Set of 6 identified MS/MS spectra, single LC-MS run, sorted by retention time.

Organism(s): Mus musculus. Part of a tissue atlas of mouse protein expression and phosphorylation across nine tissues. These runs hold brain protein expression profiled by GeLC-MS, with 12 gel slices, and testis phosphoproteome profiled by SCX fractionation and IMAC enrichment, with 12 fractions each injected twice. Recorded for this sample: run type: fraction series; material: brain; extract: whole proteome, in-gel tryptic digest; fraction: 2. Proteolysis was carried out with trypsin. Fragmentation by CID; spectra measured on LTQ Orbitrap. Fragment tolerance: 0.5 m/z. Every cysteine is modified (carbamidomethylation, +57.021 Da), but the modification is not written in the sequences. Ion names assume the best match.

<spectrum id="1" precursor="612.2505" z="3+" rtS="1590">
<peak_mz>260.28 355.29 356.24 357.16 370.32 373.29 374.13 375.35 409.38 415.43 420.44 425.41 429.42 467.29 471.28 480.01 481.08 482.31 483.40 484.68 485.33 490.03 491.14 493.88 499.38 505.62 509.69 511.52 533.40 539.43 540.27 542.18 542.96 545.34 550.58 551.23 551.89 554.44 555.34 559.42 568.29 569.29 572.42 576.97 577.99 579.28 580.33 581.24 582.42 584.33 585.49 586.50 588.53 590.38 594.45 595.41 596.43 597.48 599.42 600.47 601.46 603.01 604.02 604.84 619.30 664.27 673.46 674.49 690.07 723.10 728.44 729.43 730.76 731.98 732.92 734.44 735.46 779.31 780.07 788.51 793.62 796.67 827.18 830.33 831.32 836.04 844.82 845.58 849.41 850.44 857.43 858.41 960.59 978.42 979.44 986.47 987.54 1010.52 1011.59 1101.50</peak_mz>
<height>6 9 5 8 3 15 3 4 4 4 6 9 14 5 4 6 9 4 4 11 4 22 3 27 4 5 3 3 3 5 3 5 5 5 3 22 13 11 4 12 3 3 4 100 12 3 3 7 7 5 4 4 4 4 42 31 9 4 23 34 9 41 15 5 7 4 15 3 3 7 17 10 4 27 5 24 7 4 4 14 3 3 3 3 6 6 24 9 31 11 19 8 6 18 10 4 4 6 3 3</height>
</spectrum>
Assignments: 260.28 (y2), 355.29 (b3-18), 373.29 (b3), 374.13 (b3 isotope), 375.35 (y3), 425.41 (y7^2), 429.42 (b7^2), 490.03 (y8^2), 493.88 (b8^2), 551.23 (b9^2), 554.44 (y9^2), 599.42 (b5), 673.46 (b11^2), 728.44 (b6), 729.43 (b6 isotope), 731.98 (y12^2), 734.44 (y6), 735.46 (y6 isotope), 788.51 (b13^2), 844.82 (b14^2 or y14-18^2), 849.41 (y7), 850.44 (y7 isotope), 857.43 (b7), 858.41 (b7 isotope), 978.42 (y8), 979.44 (y8 isotope), 986.47 (b8), 1101.50 (b9)
Peptide call: KDEPEEEEDDEDDLK (confident)

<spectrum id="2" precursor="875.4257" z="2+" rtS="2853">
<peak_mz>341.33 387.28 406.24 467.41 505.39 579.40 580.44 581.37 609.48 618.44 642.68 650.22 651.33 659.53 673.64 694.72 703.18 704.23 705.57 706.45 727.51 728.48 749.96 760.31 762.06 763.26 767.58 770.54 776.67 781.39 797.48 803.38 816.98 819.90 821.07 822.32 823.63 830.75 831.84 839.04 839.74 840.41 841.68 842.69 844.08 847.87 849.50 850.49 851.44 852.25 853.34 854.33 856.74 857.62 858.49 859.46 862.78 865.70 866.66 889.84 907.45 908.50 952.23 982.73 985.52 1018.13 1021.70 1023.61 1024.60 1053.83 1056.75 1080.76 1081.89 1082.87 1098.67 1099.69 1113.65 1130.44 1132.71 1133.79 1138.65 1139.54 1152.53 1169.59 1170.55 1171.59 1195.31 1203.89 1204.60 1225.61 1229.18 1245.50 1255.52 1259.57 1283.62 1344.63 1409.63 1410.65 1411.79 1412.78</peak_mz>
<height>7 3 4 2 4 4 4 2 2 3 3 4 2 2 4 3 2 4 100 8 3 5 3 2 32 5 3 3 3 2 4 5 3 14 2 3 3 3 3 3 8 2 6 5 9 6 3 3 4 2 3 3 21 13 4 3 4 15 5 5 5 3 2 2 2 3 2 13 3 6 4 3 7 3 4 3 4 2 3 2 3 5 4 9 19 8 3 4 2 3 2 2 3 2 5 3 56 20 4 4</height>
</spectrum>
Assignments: 341.33 (b3), 705.57 (y13^2), 727.51 (b7), 728.48 (y6), 762.06 (y14^2), 1023.61 (y9), 1024.60 (y9 isotope), 1138.65 (y10), 1152.53 (b11-17), 1169.59 (b11), 1225.61 (y11), 1409.63 (y13), 1410.65 (y13 isotope)
Peptide call: NLLPSSDPVVM(ox)EM(ox)ASK (fairly confident)

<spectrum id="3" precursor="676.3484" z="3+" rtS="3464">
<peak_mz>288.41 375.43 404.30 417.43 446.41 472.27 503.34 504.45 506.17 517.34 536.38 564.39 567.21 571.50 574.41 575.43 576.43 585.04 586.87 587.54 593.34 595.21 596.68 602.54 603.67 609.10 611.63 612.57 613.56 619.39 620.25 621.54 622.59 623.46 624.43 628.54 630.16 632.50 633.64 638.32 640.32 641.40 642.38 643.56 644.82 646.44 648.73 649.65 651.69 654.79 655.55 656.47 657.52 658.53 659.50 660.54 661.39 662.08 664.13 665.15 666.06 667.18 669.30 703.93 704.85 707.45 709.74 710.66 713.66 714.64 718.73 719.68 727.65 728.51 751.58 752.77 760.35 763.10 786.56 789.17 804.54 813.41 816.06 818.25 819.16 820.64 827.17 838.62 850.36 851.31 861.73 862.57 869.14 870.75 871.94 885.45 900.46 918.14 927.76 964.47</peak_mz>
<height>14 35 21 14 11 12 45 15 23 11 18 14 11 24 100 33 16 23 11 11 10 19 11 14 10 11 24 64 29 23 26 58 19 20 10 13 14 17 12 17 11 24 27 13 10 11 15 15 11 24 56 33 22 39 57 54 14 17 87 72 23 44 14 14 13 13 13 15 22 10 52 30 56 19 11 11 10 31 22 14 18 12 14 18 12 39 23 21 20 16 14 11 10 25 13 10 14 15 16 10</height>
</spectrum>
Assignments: 375.43 (y3), 503.34 (y4), 504.45 (y4 isotope), 564.39 (b9^2), 574.41 (y5), 575.43 (y5 isotope), 621.54 (b10^2), 727.65 (b12^2), 763.10 (b13^2), 786.56 (y7), 827.17 (b14^2), 838.62 (b7), 870.75 (b15^2), 900.46 (y8)
Peptide call: VNHCLTICENIVAQSLR (fairly confident)

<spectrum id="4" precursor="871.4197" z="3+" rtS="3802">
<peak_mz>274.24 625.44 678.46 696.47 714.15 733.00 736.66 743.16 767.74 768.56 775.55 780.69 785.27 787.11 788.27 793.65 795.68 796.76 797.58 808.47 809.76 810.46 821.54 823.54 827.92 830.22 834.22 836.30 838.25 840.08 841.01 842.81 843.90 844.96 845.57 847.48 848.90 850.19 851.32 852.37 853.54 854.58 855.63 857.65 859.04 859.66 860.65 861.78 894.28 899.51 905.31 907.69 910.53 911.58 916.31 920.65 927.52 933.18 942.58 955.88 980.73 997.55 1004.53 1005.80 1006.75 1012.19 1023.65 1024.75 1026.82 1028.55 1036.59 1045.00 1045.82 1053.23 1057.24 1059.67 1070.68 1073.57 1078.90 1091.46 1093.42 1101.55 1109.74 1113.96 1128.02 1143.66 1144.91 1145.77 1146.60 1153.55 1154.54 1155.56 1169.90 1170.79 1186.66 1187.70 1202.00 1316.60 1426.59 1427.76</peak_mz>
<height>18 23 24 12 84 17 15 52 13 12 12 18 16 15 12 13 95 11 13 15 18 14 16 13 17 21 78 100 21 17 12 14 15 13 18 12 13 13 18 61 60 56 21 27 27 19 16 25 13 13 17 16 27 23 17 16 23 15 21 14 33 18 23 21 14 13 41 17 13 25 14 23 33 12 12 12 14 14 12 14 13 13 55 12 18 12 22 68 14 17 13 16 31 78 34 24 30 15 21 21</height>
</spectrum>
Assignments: 274.24 (y2), 625.44 (y5), 678.46 (y6-18), 696.47 (y6), 714.15 (y12^2), 795.68 (y13^2), 834.22 (y21^3 or b14-18^2), 852.37 (y14^2), 910.53 (b8), 916.31 (y15^2), 927.52 (y8), 980.73 (y16^2), 1023.65 (b9), 1024.75 (b9 isotope), 1028.55 (y9), 1045.00 (y17^2), 1109.74 (y18^2), 1143.66 (y10), 1169.90 (b20^2), 1186.66 (b10), 1187.70 (b10 isotope), 1202.00 (y20^2), 1426.59 (y12), 1427.76 (y12 isotope)
Peptide call: LPIAEEEQIYPWDTCAAVHDVR (confident)

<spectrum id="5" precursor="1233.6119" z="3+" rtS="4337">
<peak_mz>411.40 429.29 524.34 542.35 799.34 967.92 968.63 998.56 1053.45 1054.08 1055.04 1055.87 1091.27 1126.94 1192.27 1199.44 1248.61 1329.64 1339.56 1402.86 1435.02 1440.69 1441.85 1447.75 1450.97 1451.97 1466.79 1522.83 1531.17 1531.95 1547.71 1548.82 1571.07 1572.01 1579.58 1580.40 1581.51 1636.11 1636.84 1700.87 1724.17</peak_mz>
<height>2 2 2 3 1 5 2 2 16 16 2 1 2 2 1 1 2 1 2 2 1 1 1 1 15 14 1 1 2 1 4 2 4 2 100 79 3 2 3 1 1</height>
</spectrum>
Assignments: 542.35 (b5), 967.92 (y26^3), 1053.45 (y28^3), 1054.08 (y18^2), 1091.27 (y29^3), 1339.56 (b25^2), 1450.97 (y26^2), 1531.17 (y27^2), 1579.58 (y28^2), 1636.11 (y29^2)
Peptide call: LSVEIPCPPPVSEADLSTDEKGEVQM(ox)EFIQLPK (fairly confident)

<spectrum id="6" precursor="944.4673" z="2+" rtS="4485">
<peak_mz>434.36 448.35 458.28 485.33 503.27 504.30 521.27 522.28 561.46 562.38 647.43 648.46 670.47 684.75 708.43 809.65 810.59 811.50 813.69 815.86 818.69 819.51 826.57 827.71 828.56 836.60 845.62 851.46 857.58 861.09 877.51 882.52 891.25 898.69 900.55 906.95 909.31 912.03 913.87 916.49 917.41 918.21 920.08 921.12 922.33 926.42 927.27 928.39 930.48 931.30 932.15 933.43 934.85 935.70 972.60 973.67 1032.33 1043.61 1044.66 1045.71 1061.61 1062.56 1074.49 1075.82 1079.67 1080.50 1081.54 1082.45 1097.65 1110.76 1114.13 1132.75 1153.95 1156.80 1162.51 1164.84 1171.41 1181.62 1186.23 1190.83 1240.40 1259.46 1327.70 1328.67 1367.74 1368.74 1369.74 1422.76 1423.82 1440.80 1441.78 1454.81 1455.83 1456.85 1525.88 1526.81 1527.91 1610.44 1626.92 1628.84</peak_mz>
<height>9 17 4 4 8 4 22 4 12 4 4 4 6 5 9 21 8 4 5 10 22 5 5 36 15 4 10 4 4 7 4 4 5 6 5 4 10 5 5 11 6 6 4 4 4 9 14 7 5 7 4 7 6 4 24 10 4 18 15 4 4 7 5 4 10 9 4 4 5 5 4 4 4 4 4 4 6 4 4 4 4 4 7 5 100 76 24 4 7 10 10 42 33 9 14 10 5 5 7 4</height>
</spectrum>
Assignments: 434.36 (b4), 448.35 (y3), 503.27 (b5-18), 521.27 (b5), 522.28 (b5 isotope), 561.46 (y4), 562.38 (y4 isotope), 708.43 (y5), 809.65 (y6), 810.59 (y6 isotope), 818.69 (y14-18^2), 827.71 (y14^2), 845.62 (b8), 898.69 (b9-18), 916.49 (b9), 917.41 (b9 isotope), 972.60 (y7), 973.67 (y7 isotope), 1043.61 (y8), 1044.66 (y8 isotope), 1061.61 (b10-18), 1062.56 (b10-17), 1079.67 (b10), 1080.50 (b10 isotope), 1156.80 (y9), 1327.70 (b12), 1328.67 (b12 isotope), 1367.74 (y11), 1368.74 (y11 isotope), 1422.76 (b13-18), 1423.82 (b13-17), 1440.80 (b13), 1441.78 (b13 isotope), 1454.81 (y12), 1455.83 (y12 isotope), 1525.88 (y13), 1526.81 (y13 isotope), 1626.92 (b14)
Peptide call: SFQASPNLAYTFIWDK (confident)